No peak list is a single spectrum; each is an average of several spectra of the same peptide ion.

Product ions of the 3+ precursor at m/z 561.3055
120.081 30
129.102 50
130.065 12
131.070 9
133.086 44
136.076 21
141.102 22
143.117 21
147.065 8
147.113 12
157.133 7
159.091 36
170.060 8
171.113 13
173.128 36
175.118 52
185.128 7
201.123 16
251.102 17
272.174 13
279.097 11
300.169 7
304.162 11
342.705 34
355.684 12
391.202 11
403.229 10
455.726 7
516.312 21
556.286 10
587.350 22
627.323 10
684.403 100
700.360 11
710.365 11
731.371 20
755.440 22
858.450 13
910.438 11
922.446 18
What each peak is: 175.118: y1+ +R | 403.229: y3+ +LD | 516.312: y4+ +L | 587.350: y5+ +A | 684.403: y6+ +P | 342.705: y6++ | 755.440: y7+ +A | 300.169: b2+ +IW | 556.286: b4+ +QQ | 627.323: b5+ +A | 710.365: b6-H2O+ | 910.438: b8-NH3+ | 272.174: a2+ | 157.133: AL-CO internal | 185.128: AL internal | 159.091: immonium W
Match: IWQQATAQAPALLDR (confidence 0.99)
Chemical formula: C75H120N22O22 | Explained intensity: 46% | Order not shown by the fragments: I1-W2, T6-Q8, L13-D14

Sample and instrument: The biological source of the sample is Escherichia coli. Fragmentation by HCD.